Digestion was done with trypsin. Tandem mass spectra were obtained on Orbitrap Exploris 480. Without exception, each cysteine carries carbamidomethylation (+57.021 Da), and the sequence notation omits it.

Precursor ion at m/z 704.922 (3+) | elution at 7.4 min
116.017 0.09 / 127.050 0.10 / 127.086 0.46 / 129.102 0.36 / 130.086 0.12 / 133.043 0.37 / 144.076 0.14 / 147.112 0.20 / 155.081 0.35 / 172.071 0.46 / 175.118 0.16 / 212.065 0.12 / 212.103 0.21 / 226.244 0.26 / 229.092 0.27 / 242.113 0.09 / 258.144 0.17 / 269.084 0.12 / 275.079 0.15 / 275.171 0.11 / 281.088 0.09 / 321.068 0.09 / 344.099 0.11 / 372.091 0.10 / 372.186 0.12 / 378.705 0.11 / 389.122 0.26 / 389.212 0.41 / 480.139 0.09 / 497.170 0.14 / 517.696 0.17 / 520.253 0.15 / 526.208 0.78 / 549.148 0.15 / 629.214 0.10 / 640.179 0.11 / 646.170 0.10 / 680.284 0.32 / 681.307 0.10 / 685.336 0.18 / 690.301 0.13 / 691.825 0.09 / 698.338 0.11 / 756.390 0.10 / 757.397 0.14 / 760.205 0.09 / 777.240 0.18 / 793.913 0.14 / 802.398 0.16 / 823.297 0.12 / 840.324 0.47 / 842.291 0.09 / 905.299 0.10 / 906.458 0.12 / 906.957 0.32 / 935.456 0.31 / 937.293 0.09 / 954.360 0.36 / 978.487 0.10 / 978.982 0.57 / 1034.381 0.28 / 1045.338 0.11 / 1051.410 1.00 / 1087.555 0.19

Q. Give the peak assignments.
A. y1 +K 147.112; y2 +Q 275.171; y3 +N 389.212; y4 +M 520.253; y5 +C 680.284; y7 +NC 954.360; y8 +P 1051.410; y8++ 526.208; b2 +NG 172.071; b3 +G 229.092; b4 +C 389.122; b5 +C 549.148; b8 +GGN 777.240; y1-H2O 129.102; y1-NH3 130.086; y2-NH3 258.144; y3-NH3 372.186; y8-NH3 1034.381; y8-NH3++ 517.696; b3-NH3 212.065; b7-NH3 646.170; b8-NH3 760.205; a2 144.076; int(NP) 212.103; int(NC) 275.079; int(CC) 321.068; immonium C(cam) 133.043

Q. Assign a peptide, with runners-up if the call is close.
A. NGGCCGGNGNNPNCCMNQK
Reliability: almost certain